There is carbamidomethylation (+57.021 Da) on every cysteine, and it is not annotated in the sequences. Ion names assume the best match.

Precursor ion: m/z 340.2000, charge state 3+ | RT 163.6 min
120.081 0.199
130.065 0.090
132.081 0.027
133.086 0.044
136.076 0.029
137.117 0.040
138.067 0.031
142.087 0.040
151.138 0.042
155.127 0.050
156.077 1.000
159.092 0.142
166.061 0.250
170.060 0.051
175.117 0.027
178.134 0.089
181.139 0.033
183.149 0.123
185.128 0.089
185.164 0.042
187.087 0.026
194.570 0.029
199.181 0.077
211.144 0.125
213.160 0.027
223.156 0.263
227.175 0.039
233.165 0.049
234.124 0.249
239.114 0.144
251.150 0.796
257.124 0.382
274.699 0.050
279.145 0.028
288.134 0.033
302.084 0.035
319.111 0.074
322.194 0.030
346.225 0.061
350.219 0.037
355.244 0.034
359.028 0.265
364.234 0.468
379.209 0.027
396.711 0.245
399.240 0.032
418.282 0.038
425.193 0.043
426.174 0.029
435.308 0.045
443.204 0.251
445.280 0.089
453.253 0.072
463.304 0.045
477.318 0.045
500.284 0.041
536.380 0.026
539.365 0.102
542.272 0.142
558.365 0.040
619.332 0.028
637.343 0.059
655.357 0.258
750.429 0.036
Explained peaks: y1-18 at 138.067 | y1 at 156.077 | imm. W at 159.092 | internal LV-28 at 185.164 | a2 at 199.181 | internal LV at 213.160 | internal LH-28 at 223.156 | b2 at 227.175 | y2-18 at 239.114 | internal LH at 251.150 | y2 at 257.124 | internal WT at 288.134 | b3-18 at 346.225 | internal HLV at 350.219 | b3 at 364.234 | y6^2 at 396.711 | internal LVW at 399.240 | y3-18 at 425.193 | y3 at 443.204 | y7^2 at 453.253 | internal LHLV at 463.304 | b4 at 477.318 | internal LVWT at 500.284 | y4 at 542.272 | y5-18 at 637.343 | y5 at 655.357
Leading candidate: LLHLVWTH
Confidence: very high
Molecular formula: C50H75N13O10 | Calculated monoisotopic mass: 1017.5760 Da | Precursor mass error: +2.1 ppm | Intensity explained: 64% | Cleavages seen: 7 of 7 | Source protein: Ubiquitin carboxyl-terminal hydrolase 22 (USP22, Q9UPT9) | Residues: 244-251 | Organism: Homo sapiens | Stretches of unproven order: none

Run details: organism=Homo sapiens. The sample: material: cells. Fragmentation was done with HCD.